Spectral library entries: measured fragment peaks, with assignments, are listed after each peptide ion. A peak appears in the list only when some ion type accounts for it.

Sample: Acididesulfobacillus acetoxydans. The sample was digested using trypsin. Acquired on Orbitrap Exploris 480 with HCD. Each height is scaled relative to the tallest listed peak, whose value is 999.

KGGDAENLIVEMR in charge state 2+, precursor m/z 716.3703
101.1081 39 [a1]
175.1199 172 [y1]
186.1255 42 [b2]
201.0895 36 [int. AE]
226.1213 33 [b3-NH3]
306.1617 241 [y2]
358.1743 96 [b4]
429.2133 38 [b5]
435.2044 100 [y3]
530.2599 999 [a6]
534.2741 125 [y4]
558.2556 57 [b6]
647.3558 151 [y5]
707.3665 199 [precursor-H2O(2+)]
707.8632 305 [precursor-NH3(2+)]
760.4445 108 [y6]
785.3803 46 [b8]
870.4786 35 [a9]
874.4871 226 [y7]
898.4736 75 [b9]
997.5397 63 [b10]
1003.5242 171 [y8]
1074.5707 218 [y9]
1126.5771 70 [b11]
1189.6072 63 [y10]
1246.6198 171 [y11]
1303.6414 489 [y12]
Probability: 0.99

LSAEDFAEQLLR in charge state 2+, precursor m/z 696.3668
101.0722 104 [imm(Q)]
102.0555 225 [imm(E)]
120.0816 303 [imm(F)]
159.0778 140 [int. SA]
173.0941 141 [int. AE-CO]
173.1301 435 [a2]
175.1198 578 [y1]
183.1148 275 [b2-H2O]
201.0885 201 [int. AE]
201.1254 535 [b2]
245.0778 104 [int. ED]
254.1516 444 [b3-H2O]
288.2060 235 [y2]
316.1164 172 [int. AED]
401.2914 107 [y3]
529.3471 410 [y4]
658.3889 652 [y5]
729.4271 988 [y6]
876.5025 873 [y7]
991.5269 999 [y8]
1120.5791 647 [y9]
1191.6124 573 [y10]
1278.6384 543 [y11]
Probability: 0.99

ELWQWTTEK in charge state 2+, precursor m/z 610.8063
101.0716 66 [imm(Q)]
102.0556 50 [a1]
129.1029 100 [y1-H2O]
130.0864 44 [y1-NH3]
147.1136 114 [y1]
159.0926 999 [imm(W)]
215.1403 674 [a2]
225.1245 58 [b2-H2O]
243.1355 122 [b2]
258.1469 73 [y2-H2O]
276.1564 76 [y2]
287.1513 29 [int. WQ-CO]
288.1383 21 [int. WT]
300.1724 28 [int. LW]
315.1469 245 [int. WQ]
377.2053 204 [y3]
387.6955 61 [y6-H2O(2+)]
411.2042 154 [b3-H2O]
428.2320 60 [int. LWQ]
429.2197 29 [b3]
460.2453 35 [y4-H2O]
478.2537 363 [y4]
481.2280 79 [y7-NH3(2+)]
489.7412 82 [y7(2+)]
501.2256 30 [int. WQW]
518.2264 20 [int. WTTE]
539.2635 38 [b4-H2O]
557.2781 20 [b4]
602.2860 26 [precursor-NH3(2+)]
646.3188 72 [y5-H2O]
664.3337 759 [y5]
725.3516 33 [b5-H2O]
774.3829 93 [y6-H2O]
775.3678 397 [y6-NH3]
792.3932 460 [y6]
960.4633 21 [y7-H2O]
961.4561 29 [y7-NH3]
978.4734 561 [y7]
Probability: 0.99

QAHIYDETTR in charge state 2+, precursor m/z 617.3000
110.0718 268 [imm(H)]
172.1093 62 [a2]
175.1205 88 [y1]
182.0932 162 [b2-H2O]
183.0792 24 [b2-NH3]
209.1052 69 [int. AH]
223.1557 141 [int. HI-CO]
251.1530 133 [int. HI]
259.1430 27 [y2-NH3]
319.1542 91 [b3-H2O]
320.1369 306 [b3-NH3]
322.1900 26 [int. AHI]
337.1636 205 [b3]
377.2194 67 [y3]
433.2252 96 [b4-NH3]
450.2516 42 [b4]
506.2593 229 [y4]
517.7513 584 [y8(2+)]
553.2738 63 [y9(2+)]
608.2951 455 [precursor-H2O(2+)]
608.7900 685 [precursor-NH3(2+)]
621.2855 181 [y5]
784.3514 999 [y6]
897.4368 635 [y7]
1034.4974 343 [y8]
Probability: 0.99